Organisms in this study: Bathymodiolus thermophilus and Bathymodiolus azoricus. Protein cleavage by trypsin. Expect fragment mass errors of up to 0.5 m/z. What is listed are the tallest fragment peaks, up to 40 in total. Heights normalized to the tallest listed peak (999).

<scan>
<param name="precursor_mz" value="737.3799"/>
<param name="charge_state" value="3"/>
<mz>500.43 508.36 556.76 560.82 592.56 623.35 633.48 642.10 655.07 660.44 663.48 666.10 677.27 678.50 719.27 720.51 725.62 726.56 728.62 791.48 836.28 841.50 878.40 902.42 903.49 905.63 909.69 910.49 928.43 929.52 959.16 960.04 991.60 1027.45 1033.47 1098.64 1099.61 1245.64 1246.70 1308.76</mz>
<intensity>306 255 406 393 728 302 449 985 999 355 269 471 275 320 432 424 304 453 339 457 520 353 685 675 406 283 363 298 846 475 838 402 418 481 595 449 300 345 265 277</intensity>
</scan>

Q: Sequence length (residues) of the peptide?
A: 20 residues long.

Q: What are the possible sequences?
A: {"HNPPTINQPIAVSDDAFVFK": 0.99}

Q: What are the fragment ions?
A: 500.43: b_9++, 556.76: b_10++, 592.56: b_11++, 642.10: b_12++, 655.07: y_12++, 660.44: b_6, 677.27: b_13-NH3++, 719.27: y_13++, 726.56: y_6, 836.28: b_16++, 841.50: y_7, 902.42: b_8, 903.49: b_8 iso1, 909.69: b_17++, 928.43: y_8, 929.52: y_8 iso1, 959.16: b_18++, 1027.45: y_9, 1098.64: y_10, 1099.61: y_10 iso1, 1308.76: y_12

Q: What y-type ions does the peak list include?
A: y6, y7, y8, y9, y10, y12 and y13.